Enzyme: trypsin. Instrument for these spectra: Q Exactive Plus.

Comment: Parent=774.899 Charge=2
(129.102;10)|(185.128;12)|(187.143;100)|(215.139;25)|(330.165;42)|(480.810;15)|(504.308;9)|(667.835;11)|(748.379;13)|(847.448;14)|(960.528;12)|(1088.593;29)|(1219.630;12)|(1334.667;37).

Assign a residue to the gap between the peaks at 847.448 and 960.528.
The gap is 113.080, which matches leucine or isoleucine (L/I), residue mass 113.084.

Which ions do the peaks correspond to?
y(1)-H2O (129.102) | int AL (185.128) | a(2) (187.143) | b(2) (215.139) | b(3) (330.165) | y(4) (504.308) | y(12)++ (667.835) | y(6) (748.379) | y(7) (847.448) | y(8) (960.528) | y(10) (1088.593) | y(11) (1219.630) | y(12) (1334.667)

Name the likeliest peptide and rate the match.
{"TIDMGALVDETQKK": "confident"}

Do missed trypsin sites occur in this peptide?
Missed cleavages: 1; C-terminal to K13.

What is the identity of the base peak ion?
m/z 187.143: a(2), the first 2 residues (TI), charge 1+, minus CO.